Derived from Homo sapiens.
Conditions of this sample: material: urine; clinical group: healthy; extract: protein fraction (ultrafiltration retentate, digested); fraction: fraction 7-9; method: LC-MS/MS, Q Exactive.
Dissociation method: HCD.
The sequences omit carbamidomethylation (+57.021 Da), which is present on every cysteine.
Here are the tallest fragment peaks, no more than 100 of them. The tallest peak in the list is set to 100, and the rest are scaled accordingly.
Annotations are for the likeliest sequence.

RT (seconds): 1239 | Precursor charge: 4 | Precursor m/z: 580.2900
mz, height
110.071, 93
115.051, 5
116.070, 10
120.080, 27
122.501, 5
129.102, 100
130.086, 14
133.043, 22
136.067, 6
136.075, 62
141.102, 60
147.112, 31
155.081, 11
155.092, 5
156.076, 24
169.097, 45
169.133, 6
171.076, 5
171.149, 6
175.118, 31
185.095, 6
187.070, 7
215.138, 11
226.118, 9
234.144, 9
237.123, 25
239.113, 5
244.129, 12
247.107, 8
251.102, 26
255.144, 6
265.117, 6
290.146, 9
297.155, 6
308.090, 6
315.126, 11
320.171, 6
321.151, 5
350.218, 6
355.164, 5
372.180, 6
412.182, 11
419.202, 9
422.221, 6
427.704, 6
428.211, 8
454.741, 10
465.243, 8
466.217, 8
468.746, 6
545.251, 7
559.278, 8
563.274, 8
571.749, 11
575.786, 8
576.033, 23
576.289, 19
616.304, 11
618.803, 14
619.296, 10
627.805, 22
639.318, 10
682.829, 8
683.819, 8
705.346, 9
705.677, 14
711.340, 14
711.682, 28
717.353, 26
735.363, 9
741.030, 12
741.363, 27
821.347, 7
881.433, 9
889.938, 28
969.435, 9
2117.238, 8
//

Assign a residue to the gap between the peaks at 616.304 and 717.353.
The residue matching the gap of 101.049 is threonine (T), residue mass 101.048.

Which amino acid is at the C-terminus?
Lysine (K).

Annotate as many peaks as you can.
mz,ion
147.112,y1
234.144,y2
422.221,y4
559.278,y5
616.304,y6
717.353,y7
427.704,y8^2
969.435,y9
627.805,y12^2
889.938,y17^2
741.030,y21^3
169.097,b2
297.155,b3
412.182,b4
468.746,b9^2
129.102,y1-18
130.086,y1-17
619.296,y12-17^2
682.829,y13-18^2
881.433,y17-17^2
141.102,a2
575.786,precursor-18^4
576.033,precursor-17^4
155.081,internal PG
187.070,internal GE
215.138,internal TL
239.113,internal HT
244.129,internal DK
428.211,internal GELQ
110.071,Imm-H
576.289,precursor-17^4 M+1
741.363,y21^3 M+1

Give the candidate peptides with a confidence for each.
PAQDKPGELQATLDHTGHTSSK
Estimated confidence: secure